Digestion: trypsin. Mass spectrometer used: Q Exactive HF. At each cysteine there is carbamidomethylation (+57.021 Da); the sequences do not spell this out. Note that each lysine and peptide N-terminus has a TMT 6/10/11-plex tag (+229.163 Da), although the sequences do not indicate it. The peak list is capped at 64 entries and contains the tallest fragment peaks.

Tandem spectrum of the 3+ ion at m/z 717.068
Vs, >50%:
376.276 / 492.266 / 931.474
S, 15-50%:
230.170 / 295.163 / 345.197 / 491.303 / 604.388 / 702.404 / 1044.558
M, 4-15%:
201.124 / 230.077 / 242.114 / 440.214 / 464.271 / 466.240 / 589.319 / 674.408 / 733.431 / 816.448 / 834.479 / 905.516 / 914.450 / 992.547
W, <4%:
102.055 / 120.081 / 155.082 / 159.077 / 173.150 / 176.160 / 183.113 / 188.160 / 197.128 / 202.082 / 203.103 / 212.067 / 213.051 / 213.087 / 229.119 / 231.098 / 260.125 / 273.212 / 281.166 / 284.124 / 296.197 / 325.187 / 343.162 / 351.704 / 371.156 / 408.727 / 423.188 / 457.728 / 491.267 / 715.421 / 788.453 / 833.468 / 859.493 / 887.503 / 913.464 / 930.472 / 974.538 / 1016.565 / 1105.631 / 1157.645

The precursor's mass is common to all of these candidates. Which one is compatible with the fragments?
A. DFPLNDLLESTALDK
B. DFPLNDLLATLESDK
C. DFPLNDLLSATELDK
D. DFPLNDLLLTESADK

The answer is C. Matched b and y ions per candidate: 13 for A, 12 for B, 16 for C and 13 for D.

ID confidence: 0.99
Fragment annotation:
ion	m/z
imm(E)	102.055
imm(F)	120.081
internal SA	159.077
internal LS-H2O	183.113
internal LS	201.124
internal ND-CO	202.082
internal TE-CO	203.103
internal TE-H2O	213.087
internal DL	229.119
internal ND	230.077
tag ion	230.170
internal TE	231.098
internal SAT-H2O	242.114
internal SAT	260.125
internal PLN	325.187
internal LND	343.162
b1	345.197
y1	376.276
internal PLND	440.214
a2	464.271
y2	491.303
b2	492.266
b3	589.319
y3	604.388
a4	674.408
b4	702.404
y4-H2O	715.421
y4	733.431
a5	788.453
b5	816.448
y5	834.479
y6-H2O	887.503
y6	905.516
b6-H2O	913.464
b6-NH3	914.450
b6	931.474
y7-H2O	974.538
y7	992.547
a7	1016.565
b7	1044.558
y8	1105.631
b8	1157.645